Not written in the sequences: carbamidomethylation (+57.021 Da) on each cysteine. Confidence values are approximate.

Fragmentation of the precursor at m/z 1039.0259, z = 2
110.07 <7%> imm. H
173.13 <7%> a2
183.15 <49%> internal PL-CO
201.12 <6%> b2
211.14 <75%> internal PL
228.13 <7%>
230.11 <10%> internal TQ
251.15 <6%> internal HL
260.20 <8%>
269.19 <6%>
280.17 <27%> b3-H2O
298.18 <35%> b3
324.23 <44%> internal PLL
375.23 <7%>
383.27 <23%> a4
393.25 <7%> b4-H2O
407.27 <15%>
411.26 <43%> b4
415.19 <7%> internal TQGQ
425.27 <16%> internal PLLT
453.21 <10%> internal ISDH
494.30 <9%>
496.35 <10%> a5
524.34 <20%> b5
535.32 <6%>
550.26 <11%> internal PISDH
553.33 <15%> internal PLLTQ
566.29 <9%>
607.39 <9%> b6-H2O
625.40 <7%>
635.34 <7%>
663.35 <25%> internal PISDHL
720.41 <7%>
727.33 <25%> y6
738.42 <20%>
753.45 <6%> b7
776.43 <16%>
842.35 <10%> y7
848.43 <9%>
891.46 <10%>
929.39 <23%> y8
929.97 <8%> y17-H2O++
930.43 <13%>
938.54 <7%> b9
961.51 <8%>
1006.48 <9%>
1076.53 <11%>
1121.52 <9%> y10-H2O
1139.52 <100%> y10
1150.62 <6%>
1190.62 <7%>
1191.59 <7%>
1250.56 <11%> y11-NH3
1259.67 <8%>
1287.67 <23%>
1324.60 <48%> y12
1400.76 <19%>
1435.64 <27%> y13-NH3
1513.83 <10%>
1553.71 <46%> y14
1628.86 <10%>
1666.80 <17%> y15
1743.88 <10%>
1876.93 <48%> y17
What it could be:
1. LSPLLTQGQPISDHLIDDD [confident]
Modified residues: none
Precursor mass error: -0.1 ppm
Intensity explained: 75%
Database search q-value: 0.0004
Protein: Phosphoinositide-binding protein, putative (Tb09.211.4240, Q38D86)
Residues the ladder does not order: L1-S2, T6-Q7, G8-Q9, P10-I11, H14-D19

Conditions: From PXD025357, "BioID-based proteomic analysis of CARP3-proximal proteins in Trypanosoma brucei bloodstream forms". Sample origin: Trypanosoma brucei. The study asks which proteins lie close to the flagellar tip protein CARP3, which is needed for social motility and tsetse fly salivary gland colonization in Trypanosoma brucei. Conditions of this sample: material: cells; time: bloodstream form. Digestion was done with trypsin. The peptides were measured on Q Exactive. Charge deconvolution was applied to those fragments whose charge was readable.